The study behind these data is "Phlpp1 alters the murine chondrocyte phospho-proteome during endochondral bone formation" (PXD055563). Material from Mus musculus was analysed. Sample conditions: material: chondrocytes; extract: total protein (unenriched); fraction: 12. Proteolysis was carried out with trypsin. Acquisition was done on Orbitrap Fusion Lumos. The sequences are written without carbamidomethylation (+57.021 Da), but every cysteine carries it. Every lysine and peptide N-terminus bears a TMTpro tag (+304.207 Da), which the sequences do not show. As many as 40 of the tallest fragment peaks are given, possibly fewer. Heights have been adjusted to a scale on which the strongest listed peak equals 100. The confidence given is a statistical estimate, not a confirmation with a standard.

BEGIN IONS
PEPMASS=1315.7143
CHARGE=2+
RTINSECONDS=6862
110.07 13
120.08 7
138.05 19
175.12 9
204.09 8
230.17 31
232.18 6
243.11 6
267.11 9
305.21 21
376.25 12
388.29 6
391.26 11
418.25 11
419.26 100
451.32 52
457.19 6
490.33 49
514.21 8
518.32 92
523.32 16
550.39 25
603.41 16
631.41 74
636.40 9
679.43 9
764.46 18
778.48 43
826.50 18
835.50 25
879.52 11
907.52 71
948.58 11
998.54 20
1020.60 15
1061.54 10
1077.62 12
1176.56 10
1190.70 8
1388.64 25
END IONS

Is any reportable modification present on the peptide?
No, none to report.

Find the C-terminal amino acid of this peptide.
Lysine, written K.

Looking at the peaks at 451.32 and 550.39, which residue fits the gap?
The distance between the peaks is 99.07, which fits the residue mass of valine (V), 99.07.

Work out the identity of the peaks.
120.08 is immonium F; 305.21 is tag ion; 391.26 is a(1); 419.26 is b(1); 451.32 is y(1); 457.19 is PTEE internal; 490.33 is a(2); 518.32 is b(2); 550.39 is y(2); 603.41 is a(3); 631.41 is b(3); 679.43 is y(3); 778.48 is b(4); 826.50 is y(4); 879.52 is a(5); 907.52 is b(5); 998.54 is y(6); 1020.60 is b(6); 1077.62 is b(7)

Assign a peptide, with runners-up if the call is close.
NVIFEIGPTEEVGDFEVK - high, 99%

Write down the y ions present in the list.
y1, y2, y3, y4 and y6.